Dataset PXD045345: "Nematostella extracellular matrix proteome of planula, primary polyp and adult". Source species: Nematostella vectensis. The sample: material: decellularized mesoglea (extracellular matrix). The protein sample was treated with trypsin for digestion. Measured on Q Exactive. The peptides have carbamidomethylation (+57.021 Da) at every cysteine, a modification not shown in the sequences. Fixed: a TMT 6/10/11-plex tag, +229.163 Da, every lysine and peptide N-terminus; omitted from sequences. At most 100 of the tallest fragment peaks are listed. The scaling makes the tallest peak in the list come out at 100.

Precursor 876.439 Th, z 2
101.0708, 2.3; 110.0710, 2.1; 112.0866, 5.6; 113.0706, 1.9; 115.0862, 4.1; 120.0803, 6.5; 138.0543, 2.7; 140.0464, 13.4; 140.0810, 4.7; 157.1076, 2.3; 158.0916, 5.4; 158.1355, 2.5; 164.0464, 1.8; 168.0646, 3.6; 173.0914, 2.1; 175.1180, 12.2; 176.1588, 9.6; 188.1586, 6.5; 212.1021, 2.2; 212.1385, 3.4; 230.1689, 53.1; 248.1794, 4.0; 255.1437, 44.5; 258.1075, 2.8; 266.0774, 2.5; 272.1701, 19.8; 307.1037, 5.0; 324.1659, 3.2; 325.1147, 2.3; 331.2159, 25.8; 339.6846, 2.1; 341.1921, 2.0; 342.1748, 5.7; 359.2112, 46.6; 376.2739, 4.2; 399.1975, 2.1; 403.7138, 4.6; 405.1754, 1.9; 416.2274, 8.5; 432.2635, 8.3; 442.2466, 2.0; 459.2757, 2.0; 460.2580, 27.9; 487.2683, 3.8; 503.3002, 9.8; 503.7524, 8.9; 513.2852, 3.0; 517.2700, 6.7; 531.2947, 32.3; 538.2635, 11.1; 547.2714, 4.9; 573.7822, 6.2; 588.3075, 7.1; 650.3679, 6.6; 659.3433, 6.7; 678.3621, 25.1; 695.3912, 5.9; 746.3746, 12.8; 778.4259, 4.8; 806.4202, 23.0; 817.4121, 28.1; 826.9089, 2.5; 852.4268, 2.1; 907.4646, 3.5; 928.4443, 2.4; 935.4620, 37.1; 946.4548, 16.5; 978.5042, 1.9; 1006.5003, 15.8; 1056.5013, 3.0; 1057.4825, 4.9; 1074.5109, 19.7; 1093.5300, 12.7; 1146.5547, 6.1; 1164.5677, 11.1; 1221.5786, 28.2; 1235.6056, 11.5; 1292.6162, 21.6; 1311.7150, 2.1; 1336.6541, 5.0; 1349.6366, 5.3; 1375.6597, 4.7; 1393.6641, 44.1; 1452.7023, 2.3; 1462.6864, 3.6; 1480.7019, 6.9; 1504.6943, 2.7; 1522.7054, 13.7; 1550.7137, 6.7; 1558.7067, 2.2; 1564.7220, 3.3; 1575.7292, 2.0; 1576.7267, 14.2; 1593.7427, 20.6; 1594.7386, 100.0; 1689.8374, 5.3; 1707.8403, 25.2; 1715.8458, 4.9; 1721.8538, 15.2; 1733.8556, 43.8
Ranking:
1. ETAFQEASAATGSPR - almost certain, 99%
Modifications: only the fixed ones | Share of listed intensity explained: 64% | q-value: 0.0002 | Taxon: Nematostella vectensis
Interpreted peaks:
230.17: cleaved tag
359.21: b1
255.14: y2-NH3
1393.66: b12
935.46: b6
531.29: b3
1221.58: y12
817.41: y9
460.26: b2
331.22: a1
678.36: b4
806.42: b5
1292.62: y13
272.17: y2
1074.51: y11
946.45: y10
1006.50: b7
746.37: y8
1093.53: b8
175.12: y1
1235.61: b10
1164.57: b9
503.30: a3
416.23: y4
432.26: a2
588.31: y6
1480.70: b13
517.27: y5
659.34: y7
650.37: a4
120.08: immonium F
1146.55: b9-H2O
342.17: y3-NH3
112.09: immonium R-NH3
158.09: y1-NH3
1336.65: b11
1057.48: y11-NH3
778.43: a5
1375.66: b12-H2O
1462.69: b13-H2O
907.46: a6
1056.50: y11-H2O
513.29: b3-H2O
258.11: int QE
928.44: y10-H2O
157.11: y1-H2O
1452.70: a13
101.07: immonium Q
173.09: int TA
399.20: y4-NH3
442.25: b2-H2O
341.19: y3-H2O
405.18: int FQE
978.50: a7